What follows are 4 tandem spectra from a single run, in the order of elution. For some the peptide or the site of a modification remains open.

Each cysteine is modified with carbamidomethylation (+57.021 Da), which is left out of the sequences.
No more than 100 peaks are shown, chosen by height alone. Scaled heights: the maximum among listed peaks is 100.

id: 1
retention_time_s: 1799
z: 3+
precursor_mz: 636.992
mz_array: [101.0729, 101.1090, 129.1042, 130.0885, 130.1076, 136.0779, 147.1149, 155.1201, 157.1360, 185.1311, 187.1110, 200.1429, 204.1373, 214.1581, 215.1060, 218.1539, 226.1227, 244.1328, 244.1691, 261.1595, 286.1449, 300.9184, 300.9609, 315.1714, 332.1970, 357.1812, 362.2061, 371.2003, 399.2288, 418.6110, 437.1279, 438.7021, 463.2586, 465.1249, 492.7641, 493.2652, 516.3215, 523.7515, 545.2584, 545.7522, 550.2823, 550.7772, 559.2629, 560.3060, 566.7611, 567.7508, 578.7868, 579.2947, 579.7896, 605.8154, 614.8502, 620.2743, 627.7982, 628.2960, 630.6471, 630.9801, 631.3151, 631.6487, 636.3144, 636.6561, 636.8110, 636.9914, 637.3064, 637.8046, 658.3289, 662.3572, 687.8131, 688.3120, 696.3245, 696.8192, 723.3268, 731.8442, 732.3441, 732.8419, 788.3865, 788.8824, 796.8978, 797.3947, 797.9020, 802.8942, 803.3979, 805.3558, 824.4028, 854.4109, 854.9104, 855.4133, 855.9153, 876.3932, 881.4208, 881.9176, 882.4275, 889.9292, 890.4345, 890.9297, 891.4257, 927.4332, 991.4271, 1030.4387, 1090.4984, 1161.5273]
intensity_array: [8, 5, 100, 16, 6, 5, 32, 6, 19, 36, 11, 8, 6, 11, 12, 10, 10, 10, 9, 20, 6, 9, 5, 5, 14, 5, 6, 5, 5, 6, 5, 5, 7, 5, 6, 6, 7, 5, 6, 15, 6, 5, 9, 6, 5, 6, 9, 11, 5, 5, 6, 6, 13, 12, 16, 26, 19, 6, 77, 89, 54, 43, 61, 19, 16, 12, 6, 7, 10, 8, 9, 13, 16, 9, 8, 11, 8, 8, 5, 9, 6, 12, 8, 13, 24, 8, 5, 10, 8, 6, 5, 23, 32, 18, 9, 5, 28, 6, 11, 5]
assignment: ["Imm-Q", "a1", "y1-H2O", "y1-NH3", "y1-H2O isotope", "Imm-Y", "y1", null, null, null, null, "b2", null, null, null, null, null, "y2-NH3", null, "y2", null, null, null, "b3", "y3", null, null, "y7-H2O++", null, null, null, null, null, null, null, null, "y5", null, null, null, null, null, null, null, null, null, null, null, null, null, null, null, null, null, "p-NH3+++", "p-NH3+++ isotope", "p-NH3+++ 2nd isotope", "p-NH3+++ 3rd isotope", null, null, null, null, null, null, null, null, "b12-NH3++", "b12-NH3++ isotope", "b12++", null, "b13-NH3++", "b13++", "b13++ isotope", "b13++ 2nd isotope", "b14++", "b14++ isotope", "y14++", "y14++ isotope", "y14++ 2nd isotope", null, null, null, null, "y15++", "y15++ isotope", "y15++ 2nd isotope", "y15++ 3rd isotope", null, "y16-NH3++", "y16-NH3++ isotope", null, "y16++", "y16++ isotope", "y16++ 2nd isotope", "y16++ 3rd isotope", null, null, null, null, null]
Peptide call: KADADRYAQEQDALANK isolated at M+2 [99%]
Cleavages seen: 8 of 16; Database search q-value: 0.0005; Precursor neutral mass: 1907.954 Da (M+2 peak)

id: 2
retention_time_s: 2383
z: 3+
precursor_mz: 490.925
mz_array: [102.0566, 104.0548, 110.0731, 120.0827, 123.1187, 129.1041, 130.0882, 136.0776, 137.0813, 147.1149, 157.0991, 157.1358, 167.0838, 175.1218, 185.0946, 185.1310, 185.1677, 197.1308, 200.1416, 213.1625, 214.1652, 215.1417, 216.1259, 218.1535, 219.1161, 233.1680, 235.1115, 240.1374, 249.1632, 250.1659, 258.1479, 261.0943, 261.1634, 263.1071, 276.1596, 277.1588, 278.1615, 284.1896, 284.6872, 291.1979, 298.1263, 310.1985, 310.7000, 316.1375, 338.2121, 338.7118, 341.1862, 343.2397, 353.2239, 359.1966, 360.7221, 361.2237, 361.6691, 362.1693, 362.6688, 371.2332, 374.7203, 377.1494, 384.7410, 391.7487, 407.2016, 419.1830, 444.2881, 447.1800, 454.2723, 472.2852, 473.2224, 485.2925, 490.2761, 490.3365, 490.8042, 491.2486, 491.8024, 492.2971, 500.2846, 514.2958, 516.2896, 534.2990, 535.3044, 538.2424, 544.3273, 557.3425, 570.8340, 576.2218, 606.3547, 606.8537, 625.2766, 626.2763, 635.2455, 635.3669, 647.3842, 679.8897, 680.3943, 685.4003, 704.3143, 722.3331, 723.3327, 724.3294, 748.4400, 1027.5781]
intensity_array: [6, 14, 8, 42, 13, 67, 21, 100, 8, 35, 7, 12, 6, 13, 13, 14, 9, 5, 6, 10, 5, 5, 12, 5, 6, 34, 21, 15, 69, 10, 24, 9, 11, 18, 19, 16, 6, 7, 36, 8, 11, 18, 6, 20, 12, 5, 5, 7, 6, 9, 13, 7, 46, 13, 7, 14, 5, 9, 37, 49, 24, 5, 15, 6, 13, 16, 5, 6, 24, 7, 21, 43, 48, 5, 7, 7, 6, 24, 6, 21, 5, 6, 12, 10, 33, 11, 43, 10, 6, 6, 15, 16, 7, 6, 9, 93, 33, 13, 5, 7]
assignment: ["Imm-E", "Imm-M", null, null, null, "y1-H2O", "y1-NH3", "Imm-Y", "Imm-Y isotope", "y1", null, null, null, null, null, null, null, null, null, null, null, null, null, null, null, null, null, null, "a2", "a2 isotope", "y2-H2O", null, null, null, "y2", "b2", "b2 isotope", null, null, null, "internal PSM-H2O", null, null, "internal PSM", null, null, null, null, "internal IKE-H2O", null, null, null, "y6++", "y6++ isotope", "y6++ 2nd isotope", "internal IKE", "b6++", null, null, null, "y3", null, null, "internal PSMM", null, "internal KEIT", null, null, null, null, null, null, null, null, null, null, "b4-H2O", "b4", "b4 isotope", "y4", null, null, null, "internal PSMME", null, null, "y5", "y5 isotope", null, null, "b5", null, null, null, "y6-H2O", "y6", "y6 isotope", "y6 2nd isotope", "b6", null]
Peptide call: YIKEITPSMMEK isolated at M+1 [99%]
Cleavages seen: 9 of 11; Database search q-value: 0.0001; Precursor neutral mass: 1469.753 Da (M+1 peak)

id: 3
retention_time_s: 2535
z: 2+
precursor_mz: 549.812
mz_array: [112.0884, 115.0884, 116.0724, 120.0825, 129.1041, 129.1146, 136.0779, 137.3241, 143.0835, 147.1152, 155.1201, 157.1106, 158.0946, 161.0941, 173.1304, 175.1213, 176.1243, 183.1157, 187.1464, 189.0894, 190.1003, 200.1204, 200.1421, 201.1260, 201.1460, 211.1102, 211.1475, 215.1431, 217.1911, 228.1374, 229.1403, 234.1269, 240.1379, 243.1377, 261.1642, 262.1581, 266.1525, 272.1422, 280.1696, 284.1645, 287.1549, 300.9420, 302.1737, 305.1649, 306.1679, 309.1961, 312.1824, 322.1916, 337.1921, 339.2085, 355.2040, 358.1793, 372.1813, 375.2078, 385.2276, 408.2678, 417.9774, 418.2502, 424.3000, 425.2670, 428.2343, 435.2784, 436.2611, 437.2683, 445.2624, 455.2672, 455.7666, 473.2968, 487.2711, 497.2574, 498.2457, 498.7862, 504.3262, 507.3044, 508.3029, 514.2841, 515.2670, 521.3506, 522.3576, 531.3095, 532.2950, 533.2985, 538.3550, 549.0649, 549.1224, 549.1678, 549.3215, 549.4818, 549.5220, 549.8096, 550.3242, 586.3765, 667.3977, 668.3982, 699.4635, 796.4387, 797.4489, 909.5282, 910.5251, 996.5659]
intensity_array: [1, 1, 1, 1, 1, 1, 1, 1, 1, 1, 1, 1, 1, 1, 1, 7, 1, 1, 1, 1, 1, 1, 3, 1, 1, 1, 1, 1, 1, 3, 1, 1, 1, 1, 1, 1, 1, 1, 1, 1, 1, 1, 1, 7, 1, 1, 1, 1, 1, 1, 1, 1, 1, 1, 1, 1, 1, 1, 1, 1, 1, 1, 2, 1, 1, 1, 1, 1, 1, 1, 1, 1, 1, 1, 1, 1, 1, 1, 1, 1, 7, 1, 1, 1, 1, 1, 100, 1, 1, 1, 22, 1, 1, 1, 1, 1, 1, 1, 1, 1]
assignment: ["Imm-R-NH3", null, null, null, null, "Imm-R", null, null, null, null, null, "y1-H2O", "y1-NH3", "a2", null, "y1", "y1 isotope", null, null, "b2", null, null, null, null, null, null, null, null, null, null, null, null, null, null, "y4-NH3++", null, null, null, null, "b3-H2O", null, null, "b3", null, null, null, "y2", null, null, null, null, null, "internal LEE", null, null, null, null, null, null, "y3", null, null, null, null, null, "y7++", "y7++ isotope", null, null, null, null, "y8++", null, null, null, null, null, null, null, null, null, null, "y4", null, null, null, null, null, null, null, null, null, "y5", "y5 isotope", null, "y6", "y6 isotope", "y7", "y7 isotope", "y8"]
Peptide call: TSLEEIIHR isolated at M+1 [99%]
Cleavages seen: 8 of 8; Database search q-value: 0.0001; Precursor neutral mass: 1097.609 Da (M+1 peak)

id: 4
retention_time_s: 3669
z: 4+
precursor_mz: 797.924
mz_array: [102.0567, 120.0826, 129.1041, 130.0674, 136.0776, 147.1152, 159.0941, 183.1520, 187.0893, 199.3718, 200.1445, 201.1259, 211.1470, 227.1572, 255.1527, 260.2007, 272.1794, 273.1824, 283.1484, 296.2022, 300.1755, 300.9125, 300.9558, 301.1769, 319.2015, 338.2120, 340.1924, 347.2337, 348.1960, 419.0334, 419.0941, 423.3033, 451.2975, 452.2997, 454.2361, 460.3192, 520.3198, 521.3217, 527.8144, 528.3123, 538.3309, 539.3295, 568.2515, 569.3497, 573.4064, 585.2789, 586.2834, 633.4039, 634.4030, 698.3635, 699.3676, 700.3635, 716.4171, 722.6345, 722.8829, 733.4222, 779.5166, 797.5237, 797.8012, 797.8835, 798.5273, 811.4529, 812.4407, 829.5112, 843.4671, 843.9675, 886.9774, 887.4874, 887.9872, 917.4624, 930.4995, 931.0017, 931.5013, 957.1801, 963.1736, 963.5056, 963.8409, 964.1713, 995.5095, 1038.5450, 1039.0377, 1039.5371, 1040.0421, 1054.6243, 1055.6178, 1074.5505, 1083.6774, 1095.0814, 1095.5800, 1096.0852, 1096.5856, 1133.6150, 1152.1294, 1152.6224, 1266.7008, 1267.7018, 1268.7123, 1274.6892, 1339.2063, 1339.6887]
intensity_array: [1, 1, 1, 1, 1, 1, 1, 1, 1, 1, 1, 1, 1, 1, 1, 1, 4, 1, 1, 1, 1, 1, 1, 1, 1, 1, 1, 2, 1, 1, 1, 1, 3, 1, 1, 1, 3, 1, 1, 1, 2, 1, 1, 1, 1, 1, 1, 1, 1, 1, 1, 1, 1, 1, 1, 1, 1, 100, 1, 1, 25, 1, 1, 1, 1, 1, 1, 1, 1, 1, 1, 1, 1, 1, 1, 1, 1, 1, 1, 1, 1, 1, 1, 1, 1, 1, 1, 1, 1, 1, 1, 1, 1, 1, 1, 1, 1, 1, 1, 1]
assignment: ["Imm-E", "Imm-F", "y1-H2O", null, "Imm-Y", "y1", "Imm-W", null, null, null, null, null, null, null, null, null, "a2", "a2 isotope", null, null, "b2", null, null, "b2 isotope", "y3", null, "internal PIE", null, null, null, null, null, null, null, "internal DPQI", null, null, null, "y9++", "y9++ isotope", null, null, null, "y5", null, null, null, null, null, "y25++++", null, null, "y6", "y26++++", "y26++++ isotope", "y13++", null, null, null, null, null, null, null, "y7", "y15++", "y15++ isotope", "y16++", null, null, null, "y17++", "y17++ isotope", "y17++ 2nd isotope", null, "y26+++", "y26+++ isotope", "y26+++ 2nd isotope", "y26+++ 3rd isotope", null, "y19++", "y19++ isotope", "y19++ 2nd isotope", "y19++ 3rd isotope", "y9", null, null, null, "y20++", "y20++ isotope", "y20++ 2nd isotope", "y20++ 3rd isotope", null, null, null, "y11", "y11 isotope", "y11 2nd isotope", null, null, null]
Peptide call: WIPIEN[Deamidated]MIISESSGYAKPDPQIFHLATK isolated at M+2 [65%]; WIPIENMIISESSGYAKPDPQIFHLATK isolated at M+3 [20%]
A deamidated peptide is hard to tell from a heavier isotope of the unmodified one.
Precursor neutral mass: 3187.667 Da (M+2 peak)

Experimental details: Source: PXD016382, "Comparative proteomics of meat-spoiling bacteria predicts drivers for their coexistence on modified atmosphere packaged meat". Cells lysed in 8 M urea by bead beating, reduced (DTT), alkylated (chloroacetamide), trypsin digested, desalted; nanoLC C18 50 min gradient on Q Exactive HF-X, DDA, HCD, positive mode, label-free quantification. Proteins were cut into peptides with trypsin. The spectra come from Q Exactive HF-X, and fragmentation was by HCD.